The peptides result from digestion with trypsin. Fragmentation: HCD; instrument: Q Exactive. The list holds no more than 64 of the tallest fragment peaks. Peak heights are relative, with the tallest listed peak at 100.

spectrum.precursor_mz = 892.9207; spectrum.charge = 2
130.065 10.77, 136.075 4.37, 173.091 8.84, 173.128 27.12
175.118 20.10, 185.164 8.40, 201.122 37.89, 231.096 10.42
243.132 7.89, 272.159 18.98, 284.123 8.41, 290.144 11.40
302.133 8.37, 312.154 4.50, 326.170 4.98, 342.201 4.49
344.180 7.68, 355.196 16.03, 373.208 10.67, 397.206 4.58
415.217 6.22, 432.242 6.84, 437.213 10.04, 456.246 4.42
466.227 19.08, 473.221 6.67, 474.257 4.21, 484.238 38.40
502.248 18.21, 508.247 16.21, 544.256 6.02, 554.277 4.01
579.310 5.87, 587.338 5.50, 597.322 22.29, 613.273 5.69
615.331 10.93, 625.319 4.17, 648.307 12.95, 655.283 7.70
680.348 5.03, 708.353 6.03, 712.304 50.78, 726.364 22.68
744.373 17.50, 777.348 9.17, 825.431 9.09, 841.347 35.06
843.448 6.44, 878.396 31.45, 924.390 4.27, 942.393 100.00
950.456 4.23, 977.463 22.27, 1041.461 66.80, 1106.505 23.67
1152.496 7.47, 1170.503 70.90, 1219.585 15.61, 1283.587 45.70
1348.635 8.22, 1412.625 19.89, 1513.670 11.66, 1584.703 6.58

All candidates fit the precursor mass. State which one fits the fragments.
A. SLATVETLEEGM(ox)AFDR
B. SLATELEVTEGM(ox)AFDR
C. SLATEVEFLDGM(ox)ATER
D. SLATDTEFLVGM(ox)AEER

Answer: B, SLATELEVTEGM(ox)AFDR. Matched fragment ions of the b and y series: 14 for A, 22 for B, 9 for C and 7 for D.

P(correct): 0.99
Peak labels:
942.393 → y8
1170.503 → y10
1041.461 → y9
712.304 → y6
1283.587 → y11
484.238 → b5-H2O
201.122 → b2
841.347 → y7
878.396 → y8-CH4SO
173.128 → a2
1106.505 → y10-CH4SO
726.364 → b7-H2O
597.322 → b6-H2O
977.463 → y9-CH4SO
175.118 → y1
1412.625 → y12
272.159 → b3
502.248 → b5
744.373 → b7
508.247 → y4
355.196 → b4-H2O
1219.585 → y11-CH4SO
648.307 → y6-CH4SO
1513.670 → y13
290.144 → y2
615.331 → b6
373.208 → b4
231.096 → internal TE
437.213 → y3
777.348 → y7-CH4SO
825.431 → b8-H2O
173.091 → internal AT
284.123 → internal ATE-H2O
302.133 → internal ATE
1348.635 → b13
243.132 → internal EL
655.283 → y5
344.180 → internal TEL
1152.496 → y10-H2O
473.221 → internal TELE
1584.703 → y14
843.448 → b8
415.217 → internal LATE
587.338 → a6
326.170 → internal TEL-H2O
342.201 → internal LEV
924.390 → y8-H2O